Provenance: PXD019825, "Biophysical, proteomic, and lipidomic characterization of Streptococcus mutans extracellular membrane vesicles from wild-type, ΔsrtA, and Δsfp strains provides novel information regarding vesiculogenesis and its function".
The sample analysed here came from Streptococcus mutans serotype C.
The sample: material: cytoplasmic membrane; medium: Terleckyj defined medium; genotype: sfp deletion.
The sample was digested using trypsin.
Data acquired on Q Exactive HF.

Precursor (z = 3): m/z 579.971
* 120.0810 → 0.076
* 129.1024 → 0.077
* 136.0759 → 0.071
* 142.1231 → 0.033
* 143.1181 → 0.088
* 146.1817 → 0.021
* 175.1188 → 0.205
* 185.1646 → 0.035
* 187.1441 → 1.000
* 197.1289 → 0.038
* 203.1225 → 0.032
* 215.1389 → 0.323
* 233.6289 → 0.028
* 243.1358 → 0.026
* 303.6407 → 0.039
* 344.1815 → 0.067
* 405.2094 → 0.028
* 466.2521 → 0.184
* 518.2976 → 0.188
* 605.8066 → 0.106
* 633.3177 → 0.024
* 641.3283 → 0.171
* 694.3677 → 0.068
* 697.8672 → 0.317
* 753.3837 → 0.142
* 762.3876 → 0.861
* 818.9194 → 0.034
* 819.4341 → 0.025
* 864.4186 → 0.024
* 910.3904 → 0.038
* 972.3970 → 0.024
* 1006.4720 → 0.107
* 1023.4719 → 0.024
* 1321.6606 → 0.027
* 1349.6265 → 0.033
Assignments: y1 = 175.12; y3 = 405.21; y4 = 518.30; y11^2+ = 605.81; y12^2+ = 641.33; y13^2+ = 697.87; y14^2+ = 762.39; b2 = 215.14; b3 = 344.18; y8-NH3 = 910.39; y9-NH3 = 1023.47; y14-H2O^2+ = 753.38; b2-H2O = 197.13; a2 = 187.14; internal LE = 243.14
Rank 1: TLEIAAVLGTNDITER with a sodium ion in place of a proton (+21.982 Da); the site is not settled, probability 90%
From protein: Phosphoenolpyruvate-protein phosphotransferase (ptsI, P45595)
Protein positions: 198-213
Measured neutral mass: 1736.891 Da